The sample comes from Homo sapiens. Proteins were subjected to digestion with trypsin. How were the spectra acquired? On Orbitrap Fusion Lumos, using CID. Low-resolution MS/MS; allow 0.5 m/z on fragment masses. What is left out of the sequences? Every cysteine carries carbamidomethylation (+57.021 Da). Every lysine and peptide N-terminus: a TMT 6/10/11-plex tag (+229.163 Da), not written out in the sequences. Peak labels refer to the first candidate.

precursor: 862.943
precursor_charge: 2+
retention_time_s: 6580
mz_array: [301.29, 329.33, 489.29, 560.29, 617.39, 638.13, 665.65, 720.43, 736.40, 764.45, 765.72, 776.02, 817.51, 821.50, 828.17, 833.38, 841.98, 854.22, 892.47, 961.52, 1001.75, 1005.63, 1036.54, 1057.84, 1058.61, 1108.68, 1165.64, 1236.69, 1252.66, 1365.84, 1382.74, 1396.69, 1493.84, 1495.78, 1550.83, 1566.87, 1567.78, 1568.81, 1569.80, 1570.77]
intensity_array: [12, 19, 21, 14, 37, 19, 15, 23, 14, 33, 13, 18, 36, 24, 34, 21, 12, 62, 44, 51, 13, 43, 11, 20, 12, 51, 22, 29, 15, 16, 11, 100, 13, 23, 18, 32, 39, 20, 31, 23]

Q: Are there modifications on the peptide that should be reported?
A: No modification to report.

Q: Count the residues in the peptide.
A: The peptide is 13 residues long.

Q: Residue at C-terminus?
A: Arginine, i.e. R.

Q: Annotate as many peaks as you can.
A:
a1 301.29
b1 329.33
b2 489.29
y5 560.29
b3 617.39
y6 720.43
a4 736.40
b4 764.45
b5 821.50
y7 833.38
p-H2O++ 854.22
b6 892.47
y9 961.52
b7 1005.63
y10 1108.68
b8 1165.64
y11 1236.69
b9 1252.66
b10 1365.84
y12 1396.69
b11 1493.84
b12 1550.83

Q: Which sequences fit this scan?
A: VCQFGALCSLQGR
Conf.: very high
Other contenders: none found

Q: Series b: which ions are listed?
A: b1, b2, b3, b4, b5, b6, b7, b8, b9, b10, b11 and b12.

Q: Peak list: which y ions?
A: y5, y6, y7, y9, y10, y11 and y12.

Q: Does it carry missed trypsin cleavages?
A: Zero.

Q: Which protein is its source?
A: Sacsin (SACS, Q9NZJ4), residues 3989 to 4001.